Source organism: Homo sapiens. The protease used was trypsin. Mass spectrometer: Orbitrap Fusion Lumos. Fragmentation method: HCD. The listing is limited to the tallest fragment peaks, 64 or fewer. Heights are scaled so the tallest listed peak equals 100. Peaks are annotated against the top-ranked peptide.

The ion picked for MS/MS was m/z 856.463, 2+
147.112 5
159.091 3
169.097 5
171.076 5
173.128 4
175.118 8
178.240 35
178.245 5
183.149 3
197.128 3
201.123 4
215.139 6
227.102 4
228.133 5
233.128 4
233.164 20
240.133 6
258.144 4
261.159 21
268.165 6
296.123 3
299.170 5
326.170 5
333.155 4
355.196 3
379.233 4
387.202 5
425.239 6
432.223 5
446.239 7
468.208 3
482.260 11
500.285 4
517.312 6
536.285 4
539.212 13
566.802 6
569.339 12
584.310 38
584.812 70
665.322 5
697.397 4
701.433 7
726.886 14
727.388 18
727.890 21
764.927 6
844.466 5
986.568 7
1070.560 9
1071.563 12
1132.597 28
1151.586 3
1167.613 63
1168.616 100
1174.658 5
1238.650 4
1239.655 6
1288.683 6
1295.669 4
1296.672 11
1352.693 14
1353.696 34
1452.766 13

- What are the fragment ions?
  175.118,y1+
233.164,a2+
261.159,b2+
569.339,y5+
584.310,y10++
697.397,y6+
844.466,y7+
1070.560,y9+
1167.613,y10+
1238.650,y11+
1295.669,y12+
1352.693,y13+

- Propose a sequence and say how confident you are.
  LFVGGAPPEFQPSPLR
Confidence in the match: 99%

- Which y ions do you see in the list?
  y1, y5, y6, y7, y9, y10, y11, y12 and y13.